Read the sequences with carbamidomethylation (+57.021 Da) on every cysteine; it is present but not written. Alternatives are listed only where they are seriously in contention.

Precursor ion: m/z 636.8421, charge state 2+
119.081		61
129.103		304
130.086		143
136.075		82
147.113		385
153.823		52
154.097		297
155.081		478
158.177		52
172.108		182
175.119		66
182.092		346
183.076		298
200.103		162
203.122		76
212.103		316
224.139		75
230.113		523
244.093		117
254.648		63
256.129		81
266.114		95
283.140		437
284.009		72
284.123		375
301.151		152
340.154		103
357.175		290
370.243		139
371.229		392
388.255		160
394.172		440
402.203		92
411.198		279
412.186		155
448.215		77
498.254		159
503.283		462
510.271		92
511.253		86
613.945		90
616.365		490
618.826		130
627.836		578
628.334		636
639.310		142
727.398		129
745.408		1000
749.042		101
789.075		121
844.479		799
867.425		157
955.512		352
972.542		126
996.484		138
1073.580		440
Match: QATQVELDQLK
Confidence in the match: 99%
Runners-up: none
Mods: none
Chemical formula: C54H93N15O20
Theoretical neutral mass: 1271.6721 Da
Precursor error: -1.9 ppm
Matched intensity: 78%
Bonds covered: 8 of 10
Protein: CLOCK-interacting pacemaker (CIPC, Q9C0C6)
Protein positions: 344-354
Neutral mass: 1271.670 Da
Assignments:
129.103  y1-H2O
130.086  y1-NH3
147.113  y1
172.108  a2
182.092  b2-H2O
183.076  b2-NH3
200.103  b2
212.103  int(TQ-H2O)
230.113  int(TQ)
244.093  int(DQ)
283.140  b3-H2O
284.123  b3-NH3
301.151  b3
357.175  int(QVE)
370.243  y3-H2O
371.229  y3-NH3
388.255  y3
411.198  b4-H2O
412.186  b4-NH3
503.283  y4
510.271  b5-H2O
511.253  b5-NH3
616.365  y5
627.836  p-H2O 2+
628.334  p-NH3 2+
639.310  b6-H2O
727.398  y6-H2O
745.408  y6
844.479  y7
867.425  b8-H2O
955.512  y8-NH3
972.542  y8
1073.580  y9

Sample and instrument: Organism of origin: Homo sapiens. How were the ions fragmented? By HCD.